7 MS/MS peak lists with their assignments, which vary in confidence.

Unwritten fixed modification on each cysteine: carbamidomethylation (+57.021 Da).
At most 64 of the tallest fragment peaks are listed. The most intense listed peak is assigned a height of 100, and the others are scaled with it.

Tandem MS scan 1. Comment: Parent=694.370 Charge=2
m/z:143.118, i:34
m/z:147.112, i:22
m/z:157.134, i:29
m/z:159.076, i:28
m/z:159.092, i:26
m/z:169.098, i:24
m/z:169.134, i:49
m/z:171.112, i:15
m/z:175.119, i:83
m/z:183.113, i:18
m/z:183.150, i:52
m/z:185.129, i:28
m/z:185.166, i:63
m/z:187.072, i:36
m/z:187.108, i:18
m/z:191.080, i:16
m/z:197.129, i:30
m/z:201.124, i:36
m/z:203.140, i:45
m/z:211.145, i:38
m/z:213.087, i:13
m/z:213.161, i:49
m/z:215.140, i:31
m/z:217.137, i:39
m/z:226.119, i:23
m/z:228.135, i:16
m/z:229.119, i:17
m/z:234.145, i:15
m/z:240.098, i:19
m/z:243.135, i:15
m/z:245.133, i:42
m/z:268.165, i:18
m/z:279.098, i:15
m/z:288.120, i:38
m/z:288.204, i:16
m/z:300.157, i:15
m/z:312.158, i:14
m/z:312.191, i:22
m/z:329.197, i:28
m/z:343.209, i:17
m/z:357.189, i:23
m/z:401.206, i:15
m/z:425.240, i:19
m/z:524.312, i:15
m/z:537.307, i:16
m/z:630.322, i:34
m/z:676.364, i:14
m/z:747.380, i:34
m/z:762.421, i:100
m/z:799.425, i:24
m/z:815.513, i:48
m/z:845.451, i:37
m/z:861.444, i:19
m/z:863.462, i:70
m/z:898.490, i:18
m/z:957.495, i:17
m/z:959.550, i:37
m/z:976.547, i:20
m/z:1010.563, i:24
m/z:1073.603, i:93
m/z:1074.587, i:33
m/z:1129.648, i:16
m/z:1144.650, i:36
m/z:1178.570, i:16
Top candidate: LVETVEQVTGELA
How sure: 90%
Matched intensity: 14%
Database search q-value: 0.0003
From protein: Histidine ammonia-lyase (hutH, A0ABY3YZB4)
Order not fixed by the main ion series: L1-V2, E3-Q7, T9-E11, L12-A13
Explained peaks: a2 (185.166); b2 (213.161); y2 (203.140); y2-H2O (185.129); b7 (799.425); b4-H2O (425.240); b8 (898.490); b5-H2O (524.312)

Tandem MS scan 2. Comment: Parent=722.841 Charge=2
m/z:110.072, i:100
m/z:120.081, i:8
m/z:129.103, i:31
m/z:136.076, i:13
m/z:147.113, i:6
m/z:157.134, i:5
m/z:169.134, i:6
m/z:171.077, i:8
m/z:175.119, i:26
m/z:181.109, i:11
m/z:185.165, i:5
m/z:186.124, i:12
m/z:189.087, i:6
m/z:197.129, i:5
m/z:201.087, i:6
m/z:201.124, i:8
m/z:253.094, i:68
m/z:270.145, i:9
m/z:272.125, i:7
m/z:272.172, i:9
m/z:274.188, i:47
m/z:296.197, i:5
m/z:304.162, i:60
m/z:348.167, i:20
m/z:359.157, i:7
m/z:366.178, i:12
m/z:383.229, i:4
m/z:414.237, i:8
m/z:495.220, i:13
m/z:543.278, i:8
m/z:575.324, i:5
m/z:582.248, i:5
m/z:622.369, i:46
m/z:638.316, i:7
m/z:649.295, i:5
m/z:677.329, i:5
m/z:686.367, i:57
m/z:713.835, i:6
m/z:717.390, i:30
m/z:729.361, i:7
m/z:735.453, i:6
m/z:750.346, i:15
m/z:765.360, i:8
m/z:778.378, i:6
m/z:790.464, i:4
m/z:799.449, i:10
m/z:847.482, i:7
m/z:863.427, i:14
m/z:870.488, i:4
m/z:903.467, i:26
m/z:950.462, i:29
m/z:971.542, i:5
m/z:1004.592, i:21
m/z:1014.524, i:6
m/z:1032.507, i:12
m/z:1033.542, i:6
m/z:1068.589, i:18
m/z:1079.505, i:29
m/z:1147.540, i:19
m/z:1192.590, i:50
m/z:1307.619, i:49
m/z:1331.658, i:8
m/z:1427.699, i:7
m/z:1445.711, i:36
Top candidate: HDLESLTVMDER
How sure: 99%
Matched intensity: 45%
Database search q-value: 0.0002
From protein: Valine--tRNA ligase (valS, A0ABY3Z8G7)
Order not fixed by the main ion series: V8-D10
Explained peaks: immonium H (110.072); b2 (253.094); y2 (304.162); y10 (1192.590); y11 (1307.619); y8 (950.462); y9 (1079.505); y1 (175.119); y6 (750.346); y7 (863.427); b4 (495.220); b3 (366.178); int. SL (201.124); precursor-H2O 2+ (713.835); b7-H2O (778.378); y5 (649.295); b5 (582.248); b6-H2O (677.329)

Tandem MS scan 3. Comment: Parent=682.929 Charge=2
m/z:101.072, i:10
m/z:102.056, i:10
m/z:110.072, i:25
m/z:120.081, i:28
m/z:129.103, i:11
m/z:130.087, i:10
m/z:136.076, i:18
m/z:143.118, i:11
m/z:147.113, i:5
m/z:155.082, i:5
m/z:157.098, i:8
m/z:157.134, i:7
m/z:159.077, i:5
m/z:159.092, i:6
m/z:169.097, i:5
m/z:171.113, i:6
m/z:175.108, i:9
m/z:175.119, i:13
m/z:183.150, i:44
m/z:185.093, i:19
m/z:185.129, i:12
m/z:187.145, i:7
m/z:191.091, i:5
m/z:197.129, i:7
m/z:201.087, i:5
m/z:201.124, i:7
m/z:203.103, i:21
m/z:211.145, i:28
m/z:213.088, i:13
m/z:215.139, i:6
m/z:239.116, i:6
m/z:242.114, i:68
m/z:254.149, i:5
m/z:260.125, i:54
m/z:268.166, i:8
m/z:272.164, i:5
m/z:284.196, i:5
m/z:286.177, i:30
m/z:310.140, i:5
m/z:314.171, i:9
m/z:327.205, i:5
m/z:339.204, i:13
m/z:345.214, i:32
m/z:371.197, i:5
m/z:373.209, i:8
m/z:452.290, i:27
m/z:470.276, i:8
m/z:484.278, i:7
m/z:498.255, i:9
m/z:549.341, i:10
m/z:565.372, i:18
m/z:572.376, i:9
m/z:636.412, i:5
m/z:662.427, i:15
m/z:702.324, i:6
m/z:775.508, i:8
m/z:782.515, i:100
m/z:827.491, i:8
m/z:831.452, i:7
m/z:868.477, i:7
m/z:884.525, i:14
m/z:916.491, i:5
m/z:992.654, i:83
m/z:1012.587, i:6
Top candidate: TTGLPIPLGAIIAK
How sure: 90%
Matched intensity: 65%
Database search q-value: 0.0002
From protein: 1,4-dihydroxy-6-naphtoate synthase (mqnD, A0ABY3Z0U3)
Order not fixed by the main ion series: P5-I6, P7-L8, G9-A13
Explained peaks: y8 (782.515); y10 (992.654); b3-H2O (242.114); b3 (260.125); int. LP-CO (183.150); a4 (345.214); int. LP (211.145); int. PLGAI (452.290); b2 (203.103); b2-H2O (185.093); int. PLGAII (565.372); int. PLGA (339.204); int. AI (185.129); int. GL-CO (143.118); y1-H2O (129.103); int. PIPLGA (549.341); y1-NH3 (130.087); y6 (572.376); a2 (175.108); int. GLP (268.166); b4 (373.209); int. AI-CO (157.134); y2-NH3 (201.124); int. GL (171.113); int. TGL-H2O (254.149); int. TGL (272.164); int. TG (159.077); y1 (147.113)

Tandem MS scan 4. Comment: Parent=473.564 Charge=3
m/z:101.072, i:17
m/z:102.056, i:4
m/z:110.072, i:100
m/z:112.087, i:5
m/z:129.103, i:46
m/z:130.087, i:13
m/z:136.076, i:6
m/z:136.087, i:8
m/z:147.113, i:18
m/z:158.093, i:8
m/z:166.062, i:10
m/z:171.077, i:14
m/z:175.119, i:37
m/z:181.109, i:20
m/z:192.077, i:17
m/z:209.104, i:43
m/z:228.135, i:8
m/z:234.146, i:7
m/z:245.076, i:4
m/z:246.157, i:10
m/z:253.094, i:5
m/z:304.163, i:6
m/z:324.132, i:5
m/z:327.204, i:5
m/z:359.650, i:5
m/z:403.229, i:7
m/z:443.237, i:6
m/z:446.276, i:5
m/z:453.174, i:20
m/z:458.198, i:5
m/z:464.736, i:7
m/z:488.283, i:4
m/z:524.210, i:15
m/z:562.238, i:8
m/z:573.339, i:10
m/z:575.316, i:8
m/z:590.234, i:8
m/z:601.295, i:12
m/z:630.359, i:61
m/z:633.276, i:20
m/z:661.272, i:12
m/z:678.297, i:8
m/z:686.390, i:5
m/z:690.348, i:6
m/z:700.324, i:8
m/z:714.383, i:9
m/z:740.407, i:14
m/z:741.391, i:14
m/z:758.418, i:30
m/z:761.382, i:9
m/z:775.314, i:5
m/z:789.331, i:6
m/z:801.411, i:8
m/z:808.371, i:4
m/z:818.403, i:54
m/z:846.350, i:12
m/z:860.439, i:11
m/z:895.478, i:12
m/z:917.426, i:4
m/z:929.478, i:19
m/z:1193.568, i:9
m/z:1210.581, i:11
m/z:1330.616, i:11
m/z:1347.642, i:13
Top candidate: AHDEAHQGVAVER
How sure: 99%
Matched intensity: 60%
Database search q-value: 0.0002
From protein: 3-oxoacyl-[acyl-carrier-protein] reductase FabG (fabG14, A0ABY3ZB96)
Order not fixed by the main ion series: V9-A10
Explained peaks: immonium H (110.072); y6 (630.359); b2 (209.104); y1 (175.119); y7 (758.418); a6 (633.276); b4 (453.174); a2 (181.109); immonium Q (101.072); b5 (524.210); y7-NH3 (741.391); y7-H2O (740.407); y12 (1347.642); y8 (895.478); b8 (846.350); b6 (661.272); y12-NH3 (1330.616); y11 (1210.581); y5 (573.339); y11-NH3 (1193.568); int. GVA (228.135); y1-NH3 (158.093); y3 (403.229); b7 (789.331); y2 (304.163); immonium R-NH3 (112.087); int. HD (253.094); int. GVAV (327.204); b3 (324.132); immonium E (102.056); int. DE (245.076)

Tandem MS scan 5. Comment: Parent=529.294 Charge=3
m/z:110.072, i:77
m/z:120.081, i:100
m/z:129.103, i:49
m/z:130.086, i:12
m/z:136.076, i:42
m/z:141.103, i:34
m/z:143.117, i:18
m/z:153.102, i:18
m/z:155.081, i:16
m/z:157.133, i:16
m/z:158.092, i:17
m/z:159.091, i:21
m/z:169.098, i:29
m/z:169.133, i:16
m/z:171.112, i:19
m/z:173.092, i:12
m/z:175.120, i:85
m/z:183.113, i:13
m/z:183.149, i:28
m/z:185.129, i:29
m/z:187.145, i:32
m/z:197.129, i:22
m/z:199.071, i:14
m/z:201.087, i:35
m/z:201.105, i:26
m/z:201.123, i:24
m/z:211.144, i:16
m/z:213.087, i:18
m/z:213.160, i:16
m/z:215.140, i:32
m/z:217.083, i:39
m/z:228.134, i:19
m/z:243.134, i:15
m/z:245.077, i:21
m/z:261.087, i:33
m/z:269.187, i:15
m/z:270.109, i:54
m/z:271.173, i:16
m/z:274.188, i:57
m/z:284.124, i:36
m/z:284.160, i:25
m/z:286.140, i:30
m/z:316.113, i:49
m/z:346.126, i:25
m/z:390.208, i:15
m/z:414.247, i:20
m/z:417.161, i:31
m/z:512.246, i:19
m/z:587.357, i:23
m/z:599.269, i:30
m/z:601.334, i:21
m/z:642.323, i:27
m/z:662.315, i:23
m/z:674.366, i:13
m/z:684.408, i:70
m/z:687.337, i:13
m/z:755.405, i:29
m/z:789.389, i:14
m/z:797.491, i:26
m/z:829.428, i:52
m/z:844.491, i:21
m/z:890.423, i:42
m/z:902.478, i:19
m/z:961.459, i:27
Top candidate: RADLDALFPGLLER
How sure: 90%
Matched intensity: 20%
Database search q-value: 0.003
From protein: Helix-turn-helix domain protein (SRIMR7_03950, A0ABY3YYE9)
Order not fixed by the main ion series: R1-A6, G10-E13
Explained peaks: immonium F (120.081); y1 (175.120); y6 (684.408); b7 (755.405); b6 (642.323); y5 (587.357); b8 (902.478); y1-NH3 (158.092)

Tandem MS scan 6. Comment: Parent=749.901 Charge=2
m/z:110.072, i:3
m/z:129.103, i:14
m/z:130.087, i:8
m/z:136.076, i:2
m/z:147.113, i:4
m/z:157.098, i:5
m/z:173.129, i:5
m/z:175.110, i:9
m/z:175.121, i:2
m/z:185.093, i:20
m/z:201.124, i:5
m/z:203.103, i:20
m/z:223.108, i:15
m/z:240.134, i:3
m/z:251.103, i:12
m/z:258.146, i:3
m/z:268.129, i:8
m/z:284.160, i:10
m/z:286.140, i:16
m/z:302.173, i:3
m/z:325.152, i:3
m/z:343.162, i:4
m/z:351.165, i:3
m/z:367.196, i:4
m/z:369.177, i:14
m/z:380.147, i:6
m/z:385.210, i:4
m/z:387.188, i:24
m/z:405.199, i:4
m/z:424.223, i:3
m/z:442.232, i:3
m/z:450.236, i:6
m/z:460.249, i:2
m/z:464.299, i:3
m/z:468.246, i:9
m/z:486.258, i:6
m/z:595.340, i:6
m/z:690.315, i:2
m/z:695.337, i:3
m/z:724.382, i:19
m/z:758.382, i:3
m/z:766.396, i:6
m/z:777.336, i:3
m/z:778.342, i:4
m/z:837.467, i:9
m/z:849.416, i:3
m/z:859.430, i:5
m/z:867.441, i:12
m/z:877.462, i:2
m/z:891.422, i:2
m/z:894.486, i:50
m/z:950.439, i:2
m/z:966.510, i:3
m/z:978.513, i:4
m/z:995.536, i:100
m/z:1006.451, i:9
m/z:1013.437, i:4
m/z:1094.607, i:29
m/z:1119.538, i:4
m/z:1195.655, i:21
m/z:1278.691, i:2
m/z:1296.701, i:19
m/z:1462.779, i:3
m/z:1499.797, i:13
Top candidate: LAADLGVTGATPEAGR
How sure: 60%
Next best: GERGAAVAVYRHGR, 10%
Explained peaks, taking the likeliest candidate: y9 (859.430); y8 (758.382); y1 (175.121)

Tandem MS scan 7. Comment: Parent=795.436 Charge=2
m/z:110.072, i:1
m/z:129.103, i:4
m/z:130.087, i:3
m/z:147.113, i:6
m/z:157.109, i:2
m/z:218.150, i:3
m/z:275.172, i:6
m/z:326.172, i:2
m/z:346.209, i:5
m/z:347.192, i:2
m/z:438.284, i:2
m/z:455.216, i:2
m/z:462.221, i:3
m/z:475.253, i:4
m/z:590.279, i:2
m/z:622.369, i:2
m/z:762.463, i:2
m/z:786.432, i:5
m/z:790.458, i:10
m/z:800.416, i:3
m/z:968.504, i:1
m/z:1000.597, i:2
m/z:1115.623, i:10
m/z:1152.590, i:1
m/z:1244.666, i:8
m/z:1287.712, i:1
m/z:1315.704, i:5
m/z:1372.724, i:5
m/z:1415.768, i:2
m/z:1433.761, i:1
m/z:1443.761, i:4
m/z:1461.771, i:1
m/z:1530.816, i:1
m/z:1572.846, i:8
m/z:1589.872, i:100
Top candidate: RPLAPSPAPLDEAGAK
How sure: 99%
Matched intensity: 92%
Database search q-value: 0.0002
From protein: Phosphoenolpyruvate carboxylase (ppc, A0ABY3Z4W4)
Order not fixed by the main ion series: P2-A4, P5-S6, P7-A8, P9-L10
Explained peaks: precursor (1589.872); b8 (790.458); b11 (1115.623); b12 (1244.666); y3 (275.172); y1 (147.113); precursor-H2O 2+ (786.432); b14 (1372.724); y4 (346.209); b13 (1315.704); y5 (475.253); b15 (1443.761); y1-H2O (129.103); y8 (800.416); y2 (218.150); y1-NH3 (130.087); int. PLD (326.172); b4 (438.284); a15 (1415.768); a8 (762.463); b6 (622.369); int. PLDE (455.216); b10 (1000.597); y6 (590.279); y15 (1433.761); y12 (1152.590); a13 (1287.712); y10 (968.504)

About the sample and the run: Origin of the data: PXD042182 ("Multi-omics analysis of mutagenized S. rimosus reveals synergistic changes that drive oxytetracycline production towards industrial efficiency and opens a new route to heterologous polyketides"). Organism(s): Streptomyces rimosus subsp. rimosus. Proteins were digested with trypsin. Instrument used: Q Exactive HF. Note that fragments of known charge are reported as if singly charged.